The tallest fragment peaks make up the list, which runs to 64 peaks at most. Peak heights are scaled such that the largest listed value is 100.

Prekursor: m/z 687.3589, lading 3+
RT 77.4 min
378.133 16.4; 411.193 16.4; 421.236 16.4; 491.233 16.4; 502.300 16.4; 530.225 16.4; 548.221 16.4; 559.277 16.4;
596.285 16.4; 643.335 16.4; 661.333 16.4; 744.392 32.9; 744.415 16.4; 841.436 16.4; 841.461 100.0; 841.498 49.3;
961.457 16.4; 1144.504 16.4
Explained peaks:
y(5): 502.300
y(8): 744.392
y(9): 841.461
y(9)++: 421.236
b(3): 378.133
b(6): 661.333
y(13)-NH3++: 643.335
b(5)-H2O: 530.225
Proposed sequence: M[+15.9949]TELGIPVFNTPGANANAVK
Estimated confidence: very likely, 90%
Modifications: oxidation on M1
Theoretical neutral mass: 2059.0408 Da
Error: +6.8 ppm
Precursor neutral mass: 2059.055 Da

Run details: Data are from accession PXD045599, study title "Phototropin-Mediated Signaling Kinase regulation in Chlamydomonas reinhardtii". The sample derives from Chlamydomonas reinhardtii. Cleaved with trypsin. For these measurements the instrument was TripleTOF 5600.